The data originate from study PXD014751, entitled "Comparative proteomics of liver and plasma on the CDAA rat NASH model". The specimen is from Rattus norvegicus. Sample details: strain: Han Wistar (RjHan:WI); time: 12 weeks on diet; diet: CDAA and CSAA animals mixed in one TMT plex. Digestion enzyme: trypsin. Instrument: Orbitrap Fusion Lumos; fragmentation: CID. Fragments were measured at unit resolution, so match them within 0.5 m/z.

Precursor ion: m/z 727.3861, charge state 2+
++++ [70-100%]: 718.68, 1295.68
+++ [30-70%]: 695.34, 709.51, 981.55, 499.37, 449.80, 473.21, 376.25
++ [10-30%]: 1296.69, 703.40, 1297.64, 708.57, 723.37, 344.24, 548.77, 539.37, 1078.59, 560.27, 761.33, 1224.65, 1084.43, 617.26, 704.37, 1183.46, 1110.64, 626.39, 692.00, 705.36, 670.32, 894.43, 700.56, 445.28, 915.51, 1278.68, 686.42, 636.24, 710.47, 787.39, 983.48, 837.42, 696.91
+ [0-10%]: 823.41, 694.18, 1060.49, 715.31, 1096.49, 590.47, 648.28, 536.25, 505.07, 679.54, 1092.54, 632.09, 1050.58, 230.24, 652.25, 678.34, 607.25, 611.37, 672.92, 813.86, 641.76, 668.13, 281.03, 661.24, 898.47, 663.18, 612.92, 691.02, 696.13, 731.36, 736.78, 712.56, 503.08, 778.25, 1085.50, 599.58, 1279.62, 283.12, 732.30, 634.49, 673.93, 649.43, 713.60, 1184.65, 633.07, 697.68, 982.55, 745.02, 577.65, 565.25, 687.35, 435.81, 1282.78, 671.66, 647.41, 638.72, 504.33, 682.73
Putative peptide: [TMT6plex]-NESGNPSYK[TMT6plex]
Certainty: 99%
Molecular formula: C57[13C]8H102N14[15N]2O21
Theoretical neutral mass: 1452.7615 Da
Cleavages seen: 8 of 8
Organism: Rattus norvegicus
Termini: one end was not made by the enzyme
Fragment ions: 376.25 = y1 | 539.37 = y2 | 626.39 = y3 | 723.37 = y4 | 837.42 = y5 | 894.43 = y6 | 981.55 = y7 | 1110.64 = y8 | 344.24 = b1 | 473.21 = b2 | 560.27 = b3 | 617.26 = b4 | 731.36 = b5 | 915.51 = b7 | 1078.59 = b8 | 1092.54 = y8-18 | 898.47 = b7-17 | 1060.49 = b8-18 | 445.28 = a2 | 718.68 = precursor-18^2 | 982.55 = y7 M+1